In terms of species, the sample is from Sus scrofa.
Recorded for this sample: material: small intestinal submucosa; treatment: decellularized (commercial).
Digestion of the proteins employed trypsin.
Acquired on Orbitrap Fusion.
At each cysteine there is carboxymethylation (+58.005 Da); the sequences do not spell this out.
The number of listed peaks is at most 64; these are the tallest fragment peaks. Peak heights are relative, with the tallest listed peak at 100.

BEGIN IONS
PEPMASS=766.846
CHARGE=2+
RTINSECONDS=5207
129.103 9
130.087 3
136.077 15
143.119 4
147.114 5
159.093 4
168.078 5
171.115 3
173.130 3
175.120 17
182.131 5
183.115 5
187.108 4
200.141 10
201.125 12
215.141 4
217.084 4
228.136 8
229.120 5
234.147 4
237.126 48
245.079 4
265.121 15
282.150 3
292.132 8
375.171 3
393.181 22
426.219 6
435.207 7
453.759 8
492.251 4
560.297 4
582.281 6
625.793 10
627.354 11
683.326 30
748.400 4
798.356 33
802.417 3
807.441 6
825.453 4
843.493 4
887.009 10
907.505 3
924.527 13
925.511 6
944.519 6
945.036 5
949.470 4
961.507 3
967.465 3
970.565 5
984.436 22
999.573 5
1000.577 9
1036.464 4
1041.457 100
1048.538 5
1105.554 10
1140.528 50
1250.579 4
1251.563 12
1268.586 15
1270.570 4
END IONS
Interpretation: TYQVGWDTFCVR, firm
Mods: only the fixed ones
Elemental formula: C69H97N17O21S
Share of listed intensity explained: 67%
Backbone bonds with an ion: 9 of 11
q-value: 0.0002
Taxon: Sus scrofa
Observed mass: 1531.677 Da
Fragment assignments: 1041.457 = y8, 1140.528 = y9, 237.126 = a2, 798.356 = y6, 683.326 = y5, 393.181 = b3, 984.436 = y7, 175.120 = y1, 1268.586 = y10, 136.077 = immonium Y, 265.121 = b2, 1251.563 = y10-17, 200.141 = internal QV-28, 625.793 = y10-18(2+), 228.136 = internal QV, 292.132 = internal YQ, 435.207 = y3, 582.281 = y4, 159.093 = immonium W, 1250.579 = y10-18, 492.251 = b4, 217.084 = internal DT, 375.171 = b3-18